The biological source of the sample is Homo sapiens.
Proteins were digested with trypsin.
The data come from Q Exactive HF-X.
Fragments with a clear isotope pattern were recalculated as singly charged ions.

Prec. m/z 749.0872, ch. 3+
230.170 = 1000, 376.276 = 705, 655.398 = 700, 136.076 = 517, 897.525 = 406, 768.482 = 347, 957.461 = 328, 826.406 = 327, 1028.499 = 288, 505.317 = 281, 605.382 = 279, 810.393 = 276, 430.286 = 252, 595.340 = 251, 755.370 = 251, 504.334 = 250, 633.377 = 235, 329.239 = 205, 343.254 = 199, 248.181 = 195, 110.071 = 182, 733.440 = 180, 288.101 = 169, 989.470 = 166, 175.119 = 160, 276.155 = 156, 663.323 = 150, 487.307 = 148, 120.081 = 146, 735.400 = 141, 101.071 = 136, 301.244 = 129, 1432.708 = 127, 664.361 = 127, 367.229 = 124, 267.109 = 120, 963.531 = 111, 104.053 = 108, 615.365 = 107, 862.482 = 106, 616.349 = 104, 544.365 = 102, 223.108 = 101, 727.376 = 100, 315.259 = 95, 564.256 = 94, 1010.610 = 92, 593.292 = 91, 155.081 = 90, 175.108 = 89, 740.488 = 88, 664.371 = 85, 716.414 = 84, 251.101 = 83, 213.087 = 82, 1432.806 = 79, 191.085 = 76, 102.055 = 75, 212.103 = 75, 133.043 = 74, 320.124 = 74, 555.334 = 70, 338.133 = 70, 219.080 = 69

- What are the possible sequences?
  [TMT6plex]-ISPQIQ[Deamidated]LSGQTEQTQK[TMT6plex] - very strong

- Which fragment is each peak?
  y1 376.28 | y2 504.33 | y3 605.38 | y4 733.44 | y5 862.48 | y6 963.53 | b1 343.25 | b2 430.29 | b4 655.40 | b5 768.48 | b6 897.53 | b7 1010.61 | y2-NH3 487.31 | y4-NH3 716.41 | a1 315.26 | a5 740.49 | immonium Q 101.07 | immonium E 102.06 | cleaved tag 230.17

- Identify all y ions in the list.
  y1, y2, y3, y4, y5 and y6.

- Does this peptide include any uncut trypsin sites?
  None.